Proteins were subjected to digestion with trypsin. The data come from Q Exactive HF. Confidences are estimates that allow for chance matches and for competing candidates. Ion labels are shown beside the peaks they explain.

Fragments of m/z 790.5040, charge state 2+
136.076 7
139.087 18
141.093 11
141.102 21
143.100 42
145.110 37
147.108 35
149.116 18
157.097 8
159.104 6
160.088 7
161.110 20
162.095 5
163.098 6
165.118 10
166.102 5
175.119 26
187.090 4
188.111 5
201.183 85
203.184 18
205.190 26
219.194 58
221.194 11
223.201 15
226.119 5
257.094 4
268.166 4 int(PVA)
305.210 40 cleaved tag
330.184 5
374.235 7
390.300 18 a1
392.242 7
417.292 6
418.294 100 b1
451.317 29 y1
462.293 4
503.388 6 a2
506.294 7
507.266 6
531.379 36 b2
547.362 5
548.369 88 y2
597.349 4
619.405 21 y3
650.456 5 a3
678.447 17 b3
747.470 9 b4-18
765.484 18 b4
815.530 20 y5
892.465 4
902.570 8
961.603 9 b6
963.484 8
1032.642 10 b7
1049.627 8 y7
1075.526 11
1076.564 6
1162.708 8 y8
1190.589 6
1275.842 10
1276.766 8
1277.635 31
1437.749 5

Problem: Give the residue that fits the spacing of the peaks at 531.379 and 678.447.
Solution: The step is 147.068; phenylalanine (F) has residue mass 147.068 and matches it.

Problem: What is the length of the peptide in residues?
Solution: Number of residues: 9.

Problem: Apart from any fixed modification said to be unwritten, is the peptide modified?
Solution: Modified: yes (an iTRAQ 8-plex tag on the N-terminus and an iTRAQ 8-plex tag on K9).

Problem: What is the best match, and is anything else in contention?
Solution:
#1 [iTRAQ8plex]-IIFSPVAPK[iTRAQ8plex] [high, 99%]